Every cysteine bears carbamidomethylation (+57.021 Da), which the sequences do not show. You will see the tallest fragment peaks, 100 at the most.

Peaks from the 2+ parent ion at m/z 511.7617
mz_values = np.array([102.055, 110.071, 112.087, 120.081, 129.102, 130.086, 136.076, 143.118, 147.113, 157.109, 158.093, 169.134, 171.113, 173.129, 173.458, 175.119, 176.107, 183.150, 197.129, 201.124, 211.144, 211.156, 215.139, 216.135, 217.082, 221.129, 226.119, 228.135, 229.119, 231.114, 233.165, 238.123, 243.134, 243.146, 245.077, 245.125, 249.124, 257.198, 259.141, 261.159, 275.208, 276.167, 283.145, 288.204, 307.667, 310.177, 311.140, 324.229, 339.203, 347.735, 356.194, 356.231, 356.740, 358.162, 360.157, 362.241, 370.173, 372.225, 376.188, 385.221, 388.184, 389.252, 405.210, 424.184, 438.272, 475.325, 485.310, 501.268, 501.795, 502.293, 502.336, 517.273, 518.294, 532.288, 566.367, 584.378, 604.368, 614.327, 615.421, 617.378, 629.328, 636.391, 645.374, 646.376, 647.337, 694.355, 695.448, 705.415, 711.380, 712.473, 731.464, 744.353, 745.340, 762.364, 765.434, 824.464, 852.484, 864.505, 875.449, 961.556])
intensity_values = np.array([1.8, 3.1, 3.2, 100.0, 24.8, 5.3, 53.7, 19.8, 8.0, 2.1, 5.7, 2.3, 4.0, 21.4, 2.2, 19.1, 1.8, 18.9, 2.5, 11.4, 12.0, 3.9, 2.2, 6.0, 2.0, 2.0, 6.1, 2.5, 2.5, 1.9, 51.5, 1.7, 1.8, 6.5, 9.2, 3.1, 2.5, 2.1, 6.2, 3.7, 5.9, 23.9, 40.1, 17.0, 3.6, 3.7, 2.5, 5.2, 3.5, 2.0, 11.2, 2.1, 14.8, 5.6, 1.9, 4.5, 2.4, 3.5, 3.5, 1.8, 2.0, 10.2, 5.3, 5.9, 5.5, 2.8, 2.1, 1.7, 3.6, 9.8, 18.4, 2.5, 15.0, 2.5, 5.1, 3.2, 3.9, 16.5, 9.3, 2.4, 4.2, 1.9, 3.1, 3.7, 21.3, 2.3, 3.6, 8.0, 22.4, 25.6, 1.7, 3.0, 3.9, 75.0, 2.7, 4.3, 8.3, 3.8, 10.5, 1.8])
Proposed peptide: FIDELETR (99%)
PTMs: none; Chemical formula: C45H71N11O16; Theoretical neutral mass: 1021.5080 Da; Explained intensity: 39%; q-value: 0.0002; Source protein: Urocanate reductase (HMPREF0397_1462, D5RE27); Species: Fusobacterium nucleatum; Observed mass: 1021.509 Da; Residues the ladder does not order: none
Peaks accounted for: 175.12 [y1], 276.17 [y2], 405.21 [y3], 518.29 [y4], 647.34 [y5], 762.36 [y6], 875.45 [y7], 261.16 [b2], 376.19 [b3], 157.11 [y1-H2O], 158.09 [y1-NH3], 259.14 [y2-NH3], 388.18 [y3-NH3], 501.27 [y4-NH3], 629.33 [y5-H2O], 744.35 [y6-H2O], 745.34 [y6-NH3], 233.17 [a2], 358.16 [int. IDE], 102.06 [E immonium], 112.09 [R-NH3 immonium], 120.08 [F immonium]

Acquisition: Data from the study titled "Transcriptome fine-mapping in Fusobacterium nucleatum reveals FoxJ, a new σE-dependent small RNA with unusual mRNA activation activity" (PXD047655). Organism of origin: Fusobacterium nucleatum subsp. nucleatum ATCC 23726. Recorded for this sample: strain: ATCC 23726; material: cells; genome: NZ_CP028109.1. Protein digestion was performed with trypsin. Measured on Orbitrap Fusion (HCD).